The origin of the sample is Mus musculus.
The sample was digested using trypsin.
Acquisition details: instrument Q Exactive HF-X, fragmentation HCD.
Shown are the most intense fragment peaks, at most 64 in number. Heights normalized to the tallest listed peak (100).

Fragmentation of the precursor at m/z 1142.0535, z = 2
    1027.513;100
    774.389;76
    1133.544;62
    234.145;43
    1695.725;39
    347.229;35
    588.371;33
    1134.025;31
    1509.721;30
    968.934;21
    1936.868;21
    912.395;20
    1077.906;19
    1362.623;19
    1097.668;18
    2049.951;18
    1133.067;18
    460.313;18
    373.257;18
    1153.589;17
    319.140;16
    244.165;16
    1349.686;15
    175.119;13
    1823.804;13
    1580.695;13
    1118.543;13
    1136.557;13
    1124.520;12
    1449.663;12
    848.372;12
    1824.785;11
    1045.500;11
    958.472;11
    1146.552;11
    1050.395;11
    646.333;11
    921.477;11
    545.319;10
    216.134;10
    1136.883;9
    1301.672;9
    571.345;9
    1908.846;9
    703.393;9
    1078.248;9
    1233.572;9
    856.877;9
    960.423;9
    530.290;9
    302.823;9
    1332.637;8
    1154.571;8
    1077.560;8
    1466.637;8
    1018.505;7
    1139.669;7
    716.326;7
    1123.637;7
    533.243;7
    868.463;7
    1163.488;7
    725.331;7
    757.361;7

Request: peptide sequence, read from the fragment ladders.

At charge 2+, a precursor m/z of 1142.0535 gives a neutral mass of 2282.092 Da.

y ions read from the C-terminal end; the starting point is water plus a proton (19.018):
y2 234.145: +215.127 = possibly K + S
y3 347.229: +113.084 = L/I
y4 460.313: +113.084 = L/I
y5 588.371: +128.058 = Q
y6 703.393: +115.022 = D
y8 921.477: +218.084 = possibly A + M(+15.99), or M + S
y? 1509.721: +588.244 = a gap, left open
MH+ minus the last y ion: 773.38 = a gap, left open

From a start of one proton (1.007), the b ions read from the N-terminal end:
b? 533.243: +532.236 = a gap, left open
b? 646.333: +113.090 = L/I
b? 774.389: +128.056 = Q
b? 958.472: +184.083 = possibly P + S
b? 1045.500: +87.028 = S
b? 1146.552: +101.052 = T
b? 1233.572: +87.020 = S
b? 1362.623: +129.051 = E
b? 1449.663: +87.040 = S
b? 1580.695: +131.032 = M
b? 1695.725: +115.030 = D
b? 1936.868: +241.143 = possibly L/I + Q
b? 2049.951: +113.083 = L/I
Delta (MH+ - H2O - last b): 215.14 = possibly K + S

From these steps alone: (532.236 Da)LQ(184.083 Da)STSESMDQLL(215.127 Da). L is written for L/I.

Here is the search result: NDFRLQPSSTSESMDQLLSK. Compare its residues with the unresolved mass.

NDFR accounts for the 532.236 gap (calc. 532.239).
PS accounts for the 184.083 gap (calc. 184.085).
SK accounts for the 215.127 gap (calc. 215.127).
The whole peptide comes to 2282.085 Da, against 2282.092 measured.

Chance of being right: 0.99
Explained peaks:
  1027.513 y18²⁺
  774.389 b6
  1133.544 precursor-NH3²⁺
  234.145 y2
  1695.725 b15
  347.229 y3
  588.371 y5
  1509.721 y14
  968.934 b17²⁺
  1936.868 b17
  912.395 b16²⁺
  1362.623 b12
  2049.951 b18
  460.313 y4
  1823.804 b16
  1580.695 b14
  1449.663 b13
  848.372 b15²⁺
  1045.500 b9
  958.472 b8
  1146.552 b10
  646.333 b5
  921.477 y8
  545.319 int. FRLQ
  216.134 y2-H2O
  571.345 y5-NH3
  703.393 y6
  1233.572 b11
  960.423 b17-NH3²⁺
  1018.505 y18-H2O²⁺
  716.326 b13-H2O²⁺
  533.243 b4
  725.331 b13²⁺
  757.361 b6-NH3